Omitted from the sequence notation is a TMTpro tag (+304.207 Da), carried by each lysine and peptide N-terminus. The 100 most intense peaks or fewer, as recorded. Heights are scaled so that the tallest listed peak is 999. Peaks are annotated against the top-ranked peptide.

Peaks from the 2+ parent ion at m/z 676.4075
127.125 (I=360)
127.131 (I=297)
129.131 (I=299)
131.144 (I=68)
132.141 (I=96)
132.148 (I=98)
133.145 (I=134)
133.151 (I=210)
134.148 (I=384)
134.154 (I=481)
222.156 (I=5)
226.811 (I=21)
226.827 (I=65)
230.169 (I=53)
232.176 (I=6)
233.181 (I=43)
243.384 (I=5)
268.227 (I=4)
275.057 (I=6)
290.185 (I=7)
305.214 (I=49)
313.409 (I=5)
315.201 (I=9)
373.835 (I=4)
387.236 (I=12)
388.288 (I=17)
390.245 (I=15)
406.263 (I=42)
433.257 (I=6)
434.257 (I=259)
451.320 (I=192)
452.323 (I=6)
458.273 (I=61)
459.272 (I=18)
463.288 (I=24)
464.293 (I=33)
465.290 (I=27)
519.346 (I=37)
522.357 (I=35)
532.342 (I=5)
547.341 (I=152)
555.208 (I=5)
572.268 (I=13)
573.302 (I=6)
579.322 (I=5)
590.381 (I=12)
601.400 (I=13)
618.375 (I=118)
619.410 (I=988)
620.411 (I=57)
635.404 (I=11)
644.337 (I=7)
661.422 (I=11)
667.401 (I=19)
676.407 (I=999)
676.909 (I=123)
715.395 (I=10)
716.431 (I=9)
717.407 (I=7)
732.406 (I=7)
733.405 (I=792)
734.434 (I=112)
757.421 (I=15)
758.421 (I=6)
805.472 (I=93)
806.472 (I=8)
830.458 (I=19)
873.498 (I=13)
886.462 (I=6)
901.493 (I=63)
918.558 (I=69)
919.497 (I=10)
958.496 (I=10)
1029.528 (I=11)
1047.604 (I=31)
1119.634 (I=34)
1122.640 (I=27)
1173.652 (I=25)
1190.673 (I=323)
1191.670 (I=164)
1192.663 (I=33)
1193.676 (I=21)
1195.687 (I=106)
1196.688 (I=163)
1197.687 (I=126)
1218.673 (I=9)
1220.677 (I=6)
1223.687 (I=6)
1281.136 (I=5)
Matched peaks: 676.407 precursor^2, 619.410 y_3, 733.405 b_4, 134.154 reporter, 134.148 reporter, 127.125 reporter, 129.131 reporter, 127.131 reporter, 434.257 b_1, 133.151 reporter, 451.320 y_1, 547.341 b_2, 133.145 reporter, 676.909 precursor^2 iso1, 618.375 b_3, 734.434 y_4, 132.148 reporter, 132.141 reporter, 805.472 y_5, 918.558 y_6, 131.144 reporter, 901.493 b_6, 620.411 y_3 iso1, 305.214 cleaved tag, 406.263 a_1, 519.346 a_2, 522.357 y_2, 667.401 precursor-18^2, 830.458 b_5, 873.498 a_6, 601.400 y_3-18, 590.381 a_3, 715.395 b_4-18, 716.431 y_4-18, 806.472 y_5 iso1, 717.407 y_4-17, 452.323 y_1 iso1
Top hit: EIADPAK (very high, 99%)
Elemental formula: C48[13C]14H104N10[15N]4O18
Mass error: +0.0 ppm
Matched intensity: 80%
Bonds covered: 6 of 6
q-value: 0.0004
Taxon: Bdellovibrio bacteriovorus
Precursor neutral mass: 1350.800 Da

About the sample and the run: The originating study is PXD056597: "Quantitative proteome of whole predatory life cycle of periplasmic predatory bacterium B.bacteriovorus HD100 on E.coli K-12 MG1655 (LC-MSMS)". Source species: Bdellovibrio bacteriovorus HD100. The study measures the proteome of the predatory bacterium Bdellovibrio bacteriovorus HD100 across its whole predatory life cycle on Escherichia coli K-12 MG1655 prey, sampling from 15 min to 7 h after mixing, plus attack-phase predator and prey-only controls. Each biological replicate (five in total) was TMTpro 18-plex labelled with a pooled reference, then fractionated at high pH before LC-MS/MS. Sample details: strain: HD100 and K-12 MG1655; material: cell pellet; genotype: wild type; medium: Ca/HEPES buffer. Protein digestion was performed with trypsin. Source instrument: Orbitrap Fusion Lumos.